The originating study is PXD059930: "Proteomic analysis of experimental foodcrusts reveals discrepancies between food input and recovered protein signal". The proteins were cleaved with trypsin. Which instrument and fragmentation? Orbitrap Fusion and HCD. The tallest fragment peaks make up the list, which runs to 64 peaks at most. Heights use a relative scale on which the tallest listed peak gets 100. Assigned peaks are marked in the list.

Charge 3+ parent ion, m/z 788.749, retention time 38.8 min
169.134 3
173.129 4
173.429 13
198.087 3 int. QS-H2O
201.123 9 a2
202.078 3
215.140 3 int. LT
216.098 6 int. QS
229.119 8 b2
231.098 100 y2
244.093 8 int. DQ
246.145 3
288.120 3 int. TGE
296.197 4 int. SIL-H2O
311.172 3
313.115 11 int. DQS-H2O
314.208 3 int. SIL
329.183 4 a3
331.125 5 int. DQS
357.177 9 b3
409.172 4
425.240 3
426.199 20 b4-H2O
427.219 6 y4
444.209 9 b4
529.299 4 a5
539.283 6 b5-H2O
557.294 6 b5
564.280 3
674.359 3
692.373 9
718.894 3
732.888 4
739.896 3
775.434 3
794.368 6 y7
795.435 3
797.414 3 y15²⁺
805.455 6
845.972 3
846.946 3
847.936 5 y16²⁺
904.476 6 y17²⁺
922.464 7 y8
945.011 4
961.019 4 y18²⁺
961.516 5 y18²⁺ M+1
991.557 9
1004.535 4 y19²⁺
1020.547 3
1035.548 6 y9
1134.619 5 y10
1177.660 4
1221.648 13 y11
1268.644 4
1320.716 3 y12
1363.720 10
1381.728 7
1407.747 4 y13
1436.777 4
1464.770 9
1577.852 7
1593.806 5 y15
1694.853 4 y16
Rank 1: IDQSILTGESVSVIKHTEPVPD [98%]
Cleavages seen: 15 of 21
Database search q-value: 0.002
Protein: Calcium-transporting ATPase (atp2a1l, A0A1S3NFL1)
Protein's organism: Salmo salar
Peptide ends: one end was not made by the enzyme
Residues whose order the peaks leave open: I1-D2, G8-E9, H16-E18, P19-V20, P21-D22